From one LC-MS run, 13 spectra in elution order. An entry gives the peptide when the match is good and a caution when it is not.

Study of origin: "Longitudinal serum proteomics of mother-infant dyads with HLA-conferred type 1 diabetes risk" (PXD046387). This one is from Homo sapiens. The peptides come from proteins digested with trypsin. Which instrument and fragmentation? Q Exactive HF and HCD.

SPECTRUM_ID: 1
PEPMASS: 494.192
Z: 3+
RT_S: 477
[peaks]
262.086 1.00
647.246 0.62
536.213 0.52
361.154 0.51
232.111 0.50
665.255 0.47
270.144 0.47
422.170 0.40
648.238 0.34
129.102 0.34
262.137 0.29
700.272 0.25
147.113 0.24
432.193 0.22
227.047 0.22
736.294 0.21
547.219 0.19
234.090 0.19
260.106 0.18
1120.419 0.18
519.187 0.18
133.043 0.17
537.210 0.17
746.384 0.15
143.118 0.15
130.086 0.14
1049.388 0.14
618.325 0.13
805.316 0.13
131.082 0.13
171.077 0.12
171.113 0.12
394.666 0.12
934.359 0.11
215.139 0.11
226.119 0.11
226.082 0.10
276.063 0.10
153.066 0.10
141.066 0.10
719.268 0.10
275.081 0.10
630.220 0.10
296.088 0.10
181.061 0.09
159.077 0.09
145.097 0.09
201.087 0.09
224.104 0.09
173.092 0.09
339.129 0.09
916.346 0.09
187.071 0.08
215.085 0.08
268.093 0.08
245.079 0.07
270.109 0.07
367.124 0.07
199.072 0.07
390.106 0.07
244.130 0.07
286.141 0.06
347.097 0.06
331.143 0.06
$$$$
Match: TC(cam)VADES(-h2o)AENC(cam)DK
Reliability: 80%
Competing matches: TC(cam)VADE(-h2o)SAENC(cam)DK (confidence 5%)
The doubt is over which residue is modified.
Fragment annotation for the first candidate:
129.102,y1-H2O
130.086,y1-NH3
133.043,immonium C(cam)
141.066,internal S(-h2o)A
143.118,internal VA-CO
147.113,y1
159.077,internal AD-CO
171.077,internal ES(-h2o)-CO
171.113,internal VA
173.092,internal AE-CO
181.061,internal ES(-h2o)-H2O
187.071,internal AD
199.072,internal ES(-h2o)
201.087,internal AE
232.111,internal C(cam)V-CO
234.090,a2
244.130,y2-H2O
245.079,internal DE
260.106,internal C(cam)V
262.086,b2
262.137,y2
270.109,internal ES(-h2o)A
275.081,internal NC(cam)
276.063,internal C(cam)D
286.141,internal VAD
331.143,internal C(cam)VA
361.154,b3
390.106,internal NC(cam)D
422.170,y3
432.193,b4
519.187,y4-NH3
536.213,y4
547.219,b5
647.246,y5-H2O
665.255,y5
719.268,y6-NH3
736.294,y6
805.316,y7
916.346,y8-H2O
934.359,y8
1049.388,y9
1120.419,y10

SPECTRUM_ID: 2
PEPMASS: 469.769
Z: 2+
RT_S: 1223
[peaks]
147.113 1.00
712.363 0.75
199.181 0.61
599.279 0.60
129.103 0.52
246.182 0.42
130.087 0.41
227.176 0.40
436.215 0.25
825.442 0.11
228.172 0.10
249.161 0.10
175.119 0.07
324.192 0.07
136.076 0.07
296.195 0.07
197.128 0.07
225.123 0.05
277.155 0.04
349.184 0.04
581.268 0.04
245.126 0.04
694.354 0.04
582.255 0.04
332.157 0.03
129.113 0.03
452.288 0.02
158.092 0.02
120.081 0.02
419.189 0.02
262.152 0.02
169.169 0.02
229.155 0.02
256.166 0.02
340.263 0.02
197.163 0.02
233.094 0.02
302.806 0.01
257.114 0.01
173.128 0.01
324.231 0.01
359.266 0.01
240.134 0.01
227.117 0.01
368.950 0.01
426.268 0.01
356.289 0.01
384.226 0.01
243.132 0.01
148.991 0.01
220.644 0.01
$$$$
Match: LLLSFW(diox)K
Reliability: 85%
Matched intensity: 71%
Fragment annotation:
120.081,immonium F
129.103,y1-H2O
130.087,y1-NH3
147.113,y1
199.181,a2
227.176,b2
340.263,b3
581.268,y4-H2O
582.255,y4-NH3
599.279,y4
694.354,y5-H2O
712.363,y5
825.442,y6

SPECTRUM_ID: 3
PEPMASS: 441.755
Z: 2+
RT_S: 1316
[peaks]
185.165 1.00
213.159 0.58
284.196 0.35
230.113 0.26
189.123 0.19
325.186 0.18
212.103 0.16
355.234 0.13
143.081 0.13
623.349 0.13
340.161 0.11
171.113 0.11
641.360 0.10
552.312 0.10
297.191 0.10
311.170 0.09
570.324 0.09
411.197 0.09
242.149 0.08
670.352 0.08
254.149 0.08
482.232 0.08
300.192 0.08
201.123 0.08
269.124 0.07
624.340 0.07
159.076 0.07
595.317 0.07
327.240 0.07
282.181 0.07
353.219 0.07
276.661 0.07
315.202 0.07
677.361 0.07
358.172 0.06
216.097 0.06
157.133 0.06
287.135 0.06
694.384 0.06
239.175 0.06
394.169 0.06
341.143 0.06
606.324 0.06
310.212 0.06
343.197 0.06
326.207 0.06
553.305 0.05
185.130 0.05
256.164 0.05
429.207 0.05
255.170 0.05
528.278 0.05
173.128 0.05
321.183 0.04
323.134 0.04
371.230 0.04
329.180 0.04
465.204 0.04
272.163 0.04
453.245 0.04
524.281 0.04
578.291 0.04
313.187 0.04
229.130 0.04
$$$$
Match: no reliable match

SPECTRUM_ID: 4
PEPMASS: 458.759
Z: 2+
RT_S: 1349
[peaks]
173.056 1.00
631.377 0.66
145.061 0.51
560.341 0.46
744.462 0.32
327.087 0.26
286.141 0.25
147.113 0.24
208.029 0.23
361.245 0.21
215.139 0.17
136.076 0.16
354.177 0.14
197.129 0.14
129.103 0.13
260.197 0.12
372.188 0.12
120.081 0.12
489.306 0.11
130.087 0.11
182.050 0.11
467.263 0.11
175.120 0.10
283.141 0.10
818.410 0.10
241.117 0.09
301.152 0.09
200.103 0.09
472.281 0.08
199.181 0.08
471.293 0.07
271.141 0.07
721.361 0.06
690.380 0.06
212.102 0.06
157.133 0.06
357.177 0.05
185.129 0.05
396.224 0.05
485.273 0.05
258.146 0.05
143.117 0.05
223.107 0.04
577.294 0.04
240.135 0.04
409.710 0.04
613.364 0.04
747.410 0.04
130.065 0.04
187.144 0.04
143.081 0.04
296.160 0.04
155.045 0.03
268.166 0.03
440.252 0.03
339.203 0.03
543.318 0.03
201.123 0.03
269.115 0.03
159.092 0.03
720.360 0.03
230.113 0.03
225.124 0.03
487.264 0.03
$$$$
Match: (carb)-ELAAQTIK
Reliability: 90%
Matched intensity: 70%
Fragment annotation:
129.103,y1-H2O
130.087,y1-NH3
143.081,internal AA
145.061,a1
147.113,y1
157.133,internal LA-CO
173.056,b1
185.129,internal LA
187.144,internal TI-CO
197.129,internal TI-H2O
200.103,internal AQ
212.102,internal QT-H2O
215.139,internal TI
230.113,internal QT
258.146,a2
260.197,y2
271.141,internal AAQ
283.141,internal AQT-H2O
286.141,b2
301.152,internal AQT
357.177,b3
361.245,y3
372.188,internal AAQT
471.293,y4-H2O
472.281,y4-NH3
489.306,y4
543.318,y5-NH3
560.341,y5
613.364,y6-H2O
631.377,y6
744.462,y7

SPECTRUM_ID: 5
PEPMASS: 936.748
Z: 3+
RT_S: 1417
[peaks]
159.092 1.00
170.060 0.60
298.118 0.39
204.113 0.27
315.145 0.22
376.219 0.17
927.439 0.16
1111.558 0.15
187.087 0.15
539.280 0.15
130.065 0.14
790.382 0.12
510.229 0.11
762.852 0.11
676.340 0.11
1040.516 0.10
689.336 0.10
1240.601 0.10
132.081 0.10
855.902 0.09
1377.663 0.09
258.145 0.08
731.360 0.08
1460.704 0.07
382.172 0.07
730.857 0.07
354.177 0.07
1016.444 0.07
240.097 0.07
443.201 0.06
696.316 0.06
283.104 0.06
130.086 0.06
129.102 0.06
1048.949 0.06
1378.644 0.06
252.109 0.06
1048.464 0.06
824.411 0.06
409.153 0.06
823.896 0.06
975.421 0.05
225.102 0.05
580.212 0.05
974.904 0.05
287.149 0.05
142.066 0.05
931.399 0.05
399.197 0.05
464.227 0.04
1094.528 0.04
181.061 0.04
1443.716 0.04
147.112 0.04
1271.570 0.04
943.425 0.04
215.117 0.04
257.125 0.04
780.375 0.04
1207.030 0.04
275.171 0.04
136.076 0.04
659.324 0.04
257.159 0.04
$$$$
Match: WQQGNVFSC(triox)SVM(ox)HEALHNHYTQK
Reliability: 90%
Matched intensity: 62%
Fragment annotation:
129.102,y1-H2O
130.086,y1-NH3
136.076,immonium Y
147.112,y1
159.092,immonium W
252.109,internal HN
257.125,internal QQ
257.159,y2-H2O
258.145,y2-NH3
275.171,y2
287.149,a2
298.118,b2-NH3
315.145,b2
376.219,y3
399.197,internal QGNV
443.201,b3
464.227,y7 2+
539.280,y4
676.340,y5
689.336,y11 2+
696.316,b6-NH3
730.857,y12-CH4SO 2+
731.360,y12-CH4SO 2+ isotope
762.852,y12 2+
790.382,y6
855.902,y14 2+
927.439,y7
931.399,y15 2+
974.904,y16 2+
1040.516,y8
1094.528,y9-NH3
1111.558,y9
1240.601,y10
1377.663,y11
1460.704,y12-CH4SO

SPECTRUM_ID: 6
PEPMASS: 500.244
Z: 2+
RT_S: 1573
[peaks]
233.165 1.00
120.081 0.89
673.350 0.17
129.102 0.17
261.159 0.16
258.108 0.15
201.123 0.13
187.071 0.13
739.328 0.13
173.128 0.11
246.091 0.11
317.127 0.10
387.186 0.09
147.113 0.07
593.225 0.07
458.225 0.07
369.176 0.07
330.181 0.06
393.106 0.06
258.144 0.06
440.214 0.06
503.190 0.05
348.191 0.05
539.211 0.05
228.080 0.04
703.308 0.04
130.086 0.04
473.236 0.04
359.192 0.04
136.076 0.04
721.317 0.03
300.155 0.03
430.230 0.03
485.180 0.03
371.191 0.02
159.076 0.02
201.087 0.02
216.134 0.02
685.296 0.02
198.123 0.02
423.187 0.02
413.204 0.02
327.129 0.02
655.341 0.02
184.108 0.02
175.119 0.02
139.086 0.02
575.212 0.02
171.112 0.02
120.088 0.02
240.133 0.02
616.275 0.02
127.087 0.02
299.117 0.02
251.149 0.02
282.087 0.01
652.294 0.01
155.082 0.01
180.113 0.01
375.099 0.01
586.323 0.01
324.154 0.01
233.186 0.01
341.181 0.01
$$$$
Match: FIM(diox)DSLNK
Reliability: 40%
Fragment annotation:
120.081,immonium F
129.102,y1-H2O
130.086,y1-NH3
147.113,y1
173.128,internal SL-CO
201.123,internal SL
233.165,a2
261.159,b2
539.211,b4
721.317,b6-H2O
739.328,b6

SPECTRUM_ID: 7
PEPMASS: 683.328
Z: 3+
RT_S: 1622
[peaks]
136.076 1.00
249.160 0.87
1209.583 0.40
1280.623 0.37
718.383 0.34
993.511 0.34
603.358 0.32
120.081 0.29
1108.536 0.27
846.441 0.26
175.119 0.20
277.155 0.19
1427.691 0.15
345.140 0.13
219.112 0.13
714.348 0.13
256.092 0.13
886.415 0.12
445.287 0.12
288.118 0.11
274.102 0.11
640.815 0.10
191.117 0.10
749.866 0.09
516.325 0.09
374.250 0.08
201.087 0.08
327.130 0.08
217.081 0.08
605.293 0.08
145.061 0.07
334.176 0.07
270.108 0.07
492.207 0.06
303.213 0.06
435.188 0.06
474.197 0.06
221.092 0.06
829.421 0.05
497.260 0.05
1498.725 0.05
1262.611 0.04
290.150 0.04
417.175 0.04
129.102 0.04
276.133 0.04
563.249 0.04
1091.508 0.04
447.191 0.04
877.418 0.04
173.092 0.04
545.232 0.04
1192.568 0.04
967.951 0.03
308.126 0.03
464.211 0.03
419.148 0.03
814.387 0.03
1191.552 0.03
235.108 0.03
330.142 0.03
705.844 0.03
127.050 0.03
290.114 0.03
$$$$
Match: unassigned

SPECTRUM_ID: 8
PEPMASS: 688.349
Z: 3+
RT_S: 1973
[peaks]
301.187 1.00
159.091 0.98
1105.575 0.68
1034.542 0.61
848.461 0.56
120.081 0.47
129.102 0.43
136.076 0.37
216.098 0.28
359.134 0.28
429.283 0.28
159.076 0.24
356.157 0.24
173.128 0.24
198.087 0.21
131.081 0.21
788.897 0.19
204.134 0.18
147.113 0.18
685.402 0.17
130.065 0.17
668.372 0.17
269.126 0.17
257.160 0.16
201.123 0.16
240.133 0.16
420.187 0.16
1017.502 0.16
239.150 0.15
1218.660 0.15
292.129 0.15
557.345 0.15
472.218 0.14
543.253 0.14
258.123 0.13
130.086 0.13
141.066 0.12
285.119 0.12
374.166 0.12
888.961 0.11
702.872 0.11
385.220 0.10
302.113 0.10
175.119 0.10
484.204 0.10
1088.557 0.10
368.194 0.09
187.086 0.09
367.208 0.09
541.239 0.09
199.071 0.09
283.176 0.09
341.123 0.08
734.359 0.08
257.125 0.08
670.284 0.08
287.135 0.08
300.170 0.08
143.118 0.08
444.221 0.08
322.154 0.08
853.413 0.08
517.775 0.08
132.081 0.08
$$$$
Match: ASQGIS(fo)SWLAWYQQKPGK
Reliability: 45%
Competing matches: ASQGISS(fo)WLAWYQQKPGK (confidence 45%)
The doubt is over which residue is modified.
Fragment annotation for the first candidate:
129.102,y1-H2O
130.086,y1-NH3
131.081,a2
136.076,immonium Y
141.066,b2-H2O
147.113,y1
159.076,b2
159.091,immonium W
198.087,internal SQ-H2O
204.134,y2
216.098,internal SQ
257.125,internal QQ
257.160,internal QK
258.123,internal AW
269.126,b3-H2O
283.176,y3-H2O
287.135,b3
292.129,internal YQ
300.170,internal WL
301.187,y3
385.220,internal QQK
420.187,internal YQQ
429.283,y4
517.775,y8 2+
557.345,y5
668.372,y6-NH3
685.402,y6
702.872,y11 2+
848.461,y7
888.961,y15 2+
1017.502,y8-NH3
1034.542,y8
1088.557,y9-NH3
1105.575,y9
1218.660,y10

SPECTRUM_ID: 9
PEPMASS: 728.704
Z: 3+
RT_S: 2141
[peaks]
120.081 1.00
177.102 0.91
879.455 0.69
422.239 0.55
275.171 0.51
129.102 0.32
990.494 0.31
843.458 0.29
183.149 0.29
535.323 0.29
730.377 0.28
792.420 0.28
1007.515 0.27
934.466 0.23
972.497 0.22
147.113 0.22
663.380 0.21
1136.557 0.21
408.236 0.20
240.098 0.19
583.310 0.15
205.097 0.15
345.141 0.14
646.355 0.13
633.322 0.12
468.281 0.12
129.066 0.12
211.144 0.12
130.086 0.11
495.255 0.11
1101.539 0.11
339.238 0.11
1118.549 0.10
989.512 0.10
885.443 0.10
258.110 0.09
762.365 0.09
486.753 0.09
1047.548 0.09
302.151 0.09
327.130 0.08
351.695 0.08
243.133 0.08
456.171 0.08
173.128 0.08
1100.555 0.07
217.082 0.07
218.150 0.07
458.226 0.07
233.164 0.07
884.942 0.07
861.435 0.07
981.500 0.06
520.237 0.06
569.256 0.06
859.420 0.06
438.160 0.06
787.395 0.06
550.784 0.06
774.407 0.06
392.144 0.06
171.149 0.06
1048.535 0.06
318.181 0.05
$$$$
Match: GFPIKEDFLEQSEQLFGAK isolated at M+1
Reliability: 90%
Matched intensity: 83%
Fragment annotation:
120.081,immonium F
129.066,internal GA
129.102,y1-H2O
130.086,y1-NH3
147.113,y1
177.102,a2
183.149,internal PI-CO
205.097,b2
211.144,internal PI
217.082,internal SE
218.150,y2
240.098,internal EQ-H2O
243.133,internal LE
258.110,internal EQ
275.171,y3
302.151,b3
318.181,internal LFG
327.130,internal EQS-H2O
339.238,internal PIK
345.141,internal EQS
392.144,internal EDF
422.239,y4
458.226,internal LEQS
468.281,internal PIKE
495.255,y9-H2O 2+
520.237,internal KEDF
535.323,y5
583.310,internal PIKED
646.355,y6-NH3
663.380,y6
730.377,internal PIKEDF
774.407,y7-H2O
787.395,b7
792.420,y7
879.455,y8
884.942,y15 2+
885.443,y15 2+ isotope
934.466,b8
981.500,y17-NH3 2+
989.512,y9-H2O
990.494,y9-NH3
1007.515,y9
1047.548,b9
1118.549,y10-H2O
1136.557,y10

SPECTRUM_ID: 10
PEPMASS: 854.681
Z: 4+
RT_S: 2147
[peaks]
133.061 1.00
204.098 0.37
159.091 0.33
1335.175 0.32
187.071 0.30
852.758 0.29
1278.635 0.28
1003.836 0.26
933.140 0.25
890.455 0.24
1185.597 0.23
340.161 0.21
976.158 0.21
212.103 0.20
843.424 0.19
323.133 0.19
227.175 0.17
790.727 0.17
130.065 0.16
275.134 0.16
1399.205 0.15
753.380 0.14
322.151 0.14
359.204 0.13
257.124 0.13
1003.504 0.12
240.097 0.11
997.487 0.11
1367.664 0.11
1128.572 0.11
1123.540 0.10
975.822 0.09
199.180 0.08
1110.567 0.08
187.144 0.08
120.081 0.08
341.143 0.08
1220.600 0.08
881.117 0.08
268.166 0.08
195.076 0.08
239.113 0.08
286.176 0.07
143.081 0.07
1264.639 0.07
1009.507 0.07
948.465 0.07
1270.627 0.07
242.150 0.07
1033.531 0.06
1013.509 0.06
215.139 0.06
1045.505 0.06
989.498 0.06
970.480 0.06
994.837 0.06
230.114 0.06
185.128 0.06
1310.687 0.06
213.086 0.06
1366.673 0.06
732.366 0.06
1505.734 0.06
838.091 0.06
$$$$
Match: AGVMGPPGSRGASGPAGVRGPNGDAGRPGEPGLM(ox)GPR isolated at M+3
Reliability: 10%
Competing matches: AGVMGPPGSRGASGPAGVRGPNGDAGRPGEP(ox)GLMGPR isolated at M+3 (confidence 10%); AGVMGPP(ox)GSRGASGPAGVRGPNGDAGRPGEPGLMGPR isolated at M+3 (confidence 10%); AGVMGPPGSRGASGPAGVRGPNGDAGRP(ox)GEPGLMGPR isolated at M+3 (confidence 10%)
The doubt is over which residue is modified.
Fragment annotation for the first candidate:
1003.504,y20 2+
1185.597,b27-NH3 2+
1310.687,y13

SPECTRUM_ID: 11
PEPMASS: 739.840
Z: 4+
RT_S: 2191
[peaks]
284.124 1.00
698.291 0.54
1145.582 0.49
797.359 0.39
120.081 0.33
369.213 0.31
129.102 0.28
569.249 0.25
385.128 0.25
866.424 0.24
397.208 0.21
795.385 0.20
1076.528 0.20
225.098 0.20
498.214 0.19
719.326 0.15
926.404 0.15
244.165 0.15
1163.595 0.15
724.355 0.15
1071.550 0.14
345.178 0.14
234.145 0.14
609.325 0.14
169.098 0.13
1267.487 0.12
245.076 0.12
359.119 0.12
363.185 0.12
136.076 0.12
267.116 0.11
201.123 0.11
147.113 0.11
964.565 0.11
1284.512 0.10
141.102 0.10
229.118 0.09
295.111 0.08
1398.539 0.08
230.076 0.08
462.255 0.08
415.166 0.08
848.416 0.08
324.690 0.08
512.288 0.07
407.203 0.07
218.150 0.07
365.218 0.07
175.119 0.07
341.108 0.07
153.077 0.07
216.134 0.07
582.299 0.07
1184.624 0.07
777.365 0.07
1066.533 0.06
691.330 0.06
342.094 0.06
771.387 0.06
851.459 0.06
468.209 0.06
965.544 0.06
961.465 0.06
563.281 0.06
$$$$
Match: unidentified

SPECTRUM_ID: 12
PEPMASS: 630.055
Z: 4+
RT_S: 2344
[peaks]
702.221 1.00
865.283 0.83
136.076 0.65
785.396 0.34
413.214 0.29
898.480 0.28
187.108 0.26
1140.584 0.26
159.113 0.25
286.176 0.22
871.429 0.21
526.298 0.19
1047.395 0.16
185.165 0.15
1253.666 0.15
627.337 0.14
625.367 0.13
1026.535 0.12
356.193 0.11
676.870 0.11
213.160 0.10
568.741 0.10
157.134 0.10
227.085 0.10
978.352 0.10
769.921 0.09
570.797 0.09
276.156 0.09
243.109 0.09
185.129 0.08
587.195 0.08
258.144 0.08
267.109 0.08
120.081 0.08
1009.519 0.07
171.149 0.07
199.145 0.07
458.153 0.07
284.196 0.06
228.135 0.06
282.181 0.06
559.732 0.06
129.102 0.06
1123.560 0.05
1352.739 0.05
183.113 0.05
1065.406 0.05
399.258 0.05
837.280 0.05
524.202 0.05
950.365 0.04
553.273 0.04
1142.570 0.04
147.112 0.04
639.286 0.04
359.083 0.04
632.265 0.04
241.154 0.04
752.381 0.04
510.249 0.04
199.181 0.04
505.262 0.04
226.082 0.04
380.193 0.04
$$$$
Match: not identified

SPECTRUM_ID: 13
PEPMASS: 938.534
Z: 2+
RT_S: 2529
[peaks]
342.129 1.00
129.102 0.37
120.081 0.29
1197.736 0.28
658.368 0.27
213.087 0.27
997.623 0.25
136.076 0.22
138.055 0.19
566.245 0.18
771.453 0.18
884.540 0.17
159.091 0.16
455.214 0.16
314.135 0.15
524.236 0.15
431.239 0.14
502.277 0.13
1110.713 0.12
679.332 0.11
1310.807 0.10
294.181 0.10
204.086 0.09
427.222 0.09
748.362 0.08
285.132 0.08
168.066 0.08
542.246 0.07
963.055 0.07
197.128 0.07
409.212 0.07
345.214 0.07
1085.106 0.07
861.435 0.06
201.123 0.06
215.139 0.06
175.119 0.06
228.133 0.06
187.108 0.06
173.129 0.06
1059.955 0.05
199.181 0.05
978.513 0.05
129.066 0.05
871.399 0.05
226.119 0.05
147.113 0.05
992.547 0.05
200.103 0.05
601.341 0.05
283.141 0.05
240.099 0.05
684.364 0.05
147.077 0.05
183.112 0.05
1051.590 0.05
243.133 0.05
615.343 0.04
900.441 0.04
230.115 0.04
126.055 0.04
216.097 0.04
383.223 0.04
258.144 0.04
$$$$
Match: EIPDE(-h2o)ISILLLGVAHFK
Reliability: 70%
Competing matches: EIPD(-h2o)EISILLLGVAHFK (confidence 15%)
The doubt is over which residue is modified.
Fragment annotation for the first candidate:
120.081,immonium F
129.102,y1-H2O
147.113,y1
215.139,a2
228.133,internal GVA
243.133,b2
294.181,y2
427.222,a4
431.239,y3
455.214,b4
502.277,y4
524.236,internal PDE(-h2o)IS
566.245,b5
601.341,y5
658.368,y6
679.332,b6
748.362,b7-H2O
771.453,y7
861.435,b8-H2O
884.540,y8
992.547,b9
997.623,y9
1110.713,y10
1197.736,y11
1310.807,y12